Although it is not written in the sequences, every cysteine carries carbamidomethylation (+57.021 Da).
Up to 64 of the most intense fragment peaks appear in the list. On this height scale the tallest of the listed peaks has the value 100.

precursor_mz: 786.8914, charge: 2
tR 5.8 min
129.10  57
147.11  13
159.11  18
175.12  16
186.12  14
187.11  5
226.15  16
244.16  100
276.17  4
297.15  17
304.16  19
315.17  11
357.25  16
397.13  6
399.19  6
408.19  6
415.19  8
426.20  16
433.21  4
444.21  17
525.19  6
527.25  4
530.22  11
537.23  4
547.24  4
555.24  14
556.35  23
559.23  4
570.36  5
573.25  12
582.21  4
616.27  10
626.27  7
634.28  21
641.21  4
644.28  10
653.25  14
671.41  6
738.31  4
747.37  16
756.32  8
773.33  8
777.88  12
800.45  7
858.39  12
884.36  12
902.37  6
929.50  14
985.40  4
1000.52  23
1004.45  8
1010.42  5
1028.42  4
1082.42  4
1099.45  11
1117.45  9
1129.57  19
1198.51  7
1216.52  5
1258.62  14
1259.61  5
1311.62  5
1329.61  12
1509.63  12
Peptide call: EGKEEAEETNVLPK 99%
Modified residues: none
Error: +0.2 ppm
Intensity explained: 65%
Ion assignments: 147.11 [y1], 244.16 [y2], 357.25 [y3], 570.36 [y5], 671.41 [y6], 800.45 [y7], 929.50 [y8], 1000.52 [y9], 1129.57 [y10], 1258.62 [y11], 315.17 [b3], 444.21 [b4], 573.25 [b5], 644.28 [b6], 773.33 [b7], 902.37 [b8], 1117.45 [b10], 559.23 [b10^2], 1216.52 [b11], 1329.61 [b12], 129.10 [y1-H2O], 226.15 [y2-H2O], 297.15 [b3-H2O], 426.20 [b4-H2O], 555.24 [b5-H2O], 626.27 [b6-H2O], 884.36 [b8-H2O], 985.40 [b9-H2O], 1099.45 [b10-H2O], 1198.51 [b11-H2O], 1311.62 [b12-H2O], 777.88 [parent-H2O^2], 186.12 [internal GK]

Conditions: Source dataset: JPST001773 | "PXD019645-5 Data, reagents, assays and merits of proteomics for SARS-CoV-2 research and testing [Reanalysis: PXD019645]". Protease used: trypsin. MS/MS acquired on Orbitrap Fusion Lumos.